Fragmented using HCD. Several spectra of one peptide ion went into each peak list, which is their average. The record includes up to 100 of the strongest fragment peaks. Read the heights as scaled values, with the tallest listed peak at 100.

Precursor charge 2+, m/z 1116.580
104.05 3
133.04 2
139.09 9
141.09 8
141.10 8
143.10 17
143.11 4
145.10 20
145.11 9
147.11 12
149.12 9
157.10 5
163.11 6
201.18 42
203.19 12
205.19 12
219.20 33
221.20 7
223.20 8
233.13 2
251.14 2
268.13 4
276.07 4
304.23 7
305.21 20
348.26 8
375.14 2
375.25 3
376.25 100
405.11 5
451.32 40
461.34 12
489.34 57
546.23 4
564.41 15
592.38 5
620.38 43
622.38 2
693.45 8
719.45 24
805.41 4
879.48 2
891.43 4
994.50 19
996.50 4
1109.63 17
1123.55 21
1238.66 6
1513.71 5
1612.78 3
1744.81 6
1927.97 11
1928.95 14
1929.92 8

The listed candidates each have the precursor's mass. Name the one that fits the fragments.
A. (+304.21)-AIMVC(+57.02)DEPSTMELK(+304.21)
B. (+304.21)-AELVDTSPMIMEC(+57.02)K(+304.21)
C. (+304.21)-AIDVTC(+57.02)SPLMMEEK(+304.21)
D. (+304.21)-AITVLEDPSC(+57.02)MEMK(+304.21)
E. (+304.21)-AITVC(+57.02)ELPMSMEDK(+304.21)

A, which is (+304.21)-AIMVC(+57.02)DEPSTMELK(+304.21).

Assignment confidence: secure
Ions assigned:
y1 451.32
y2 564.41
y3 693.45
y7 1109.63
y8 1238.66
y10 1513.71
y11 1612.78
b1 376.25
b2 489.34
b3 620.38
b4 719.45
b5 879.48
b6 994.50
b7 1123.55
a1 348.26
a2 461.34
a3 592.38
int. C(+57.02)D 276.07
int. VC(+57.02)D 375.14
int. C(+57.02)DE 405.11
int. PSTME 546.23
M immonium 104.05
C(cam) immonium 133.04
intact tag 305.21